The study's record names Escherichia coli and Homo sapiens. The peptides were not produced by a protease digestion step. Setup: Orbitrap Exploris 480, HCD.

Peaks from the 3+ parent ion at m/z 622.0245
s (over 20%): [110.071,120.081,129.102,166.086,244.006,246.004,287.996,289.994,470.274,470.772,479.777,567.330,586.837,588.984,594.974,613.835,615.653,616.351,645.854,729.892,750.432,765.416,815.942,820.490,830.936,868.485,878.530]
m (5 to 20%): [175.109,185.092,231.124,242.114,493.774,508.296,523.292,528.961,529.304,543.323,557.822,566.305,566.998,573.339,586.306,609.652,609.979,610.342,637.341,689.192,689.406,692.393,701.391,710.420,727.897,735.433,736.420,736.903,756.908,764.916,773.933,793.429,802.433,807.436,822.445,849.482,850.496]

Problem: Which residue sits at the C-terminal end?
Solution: F (phenylalanine).

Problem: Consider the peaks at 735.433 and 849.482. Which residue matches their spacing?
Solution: Peak-to-peak difference 114.049; matches asparagine (N), residue mass 114.043.

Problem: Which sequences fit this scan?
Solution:
  KHRQGKNHKMRIIAF	99%

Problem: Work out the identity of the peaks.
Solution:
imm H	110.071
imm F	120.081
y1	166.086
b8++	493.774
y8++	508.296
b9++	557.822
parent-NH3+++	616.351
b11++	701.391
b6	735.433
y6	750.432
b7	849.482
y14++	868.485
y7	878.530

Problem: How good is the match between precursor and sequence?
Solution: The deviation from the calculated m/z of 622.0248 is -0.5 ppm.

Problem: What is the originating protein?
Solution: 26S proteasome non-ATPase regulatory subunit 4 (PSMD4, P55036, Homo sapiens), residues 98 to 112.

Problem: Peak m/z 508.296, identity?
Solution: That's y8++ at m/z 508.296, in other words the last 8 residues (HKMRIIAF), charge 2+.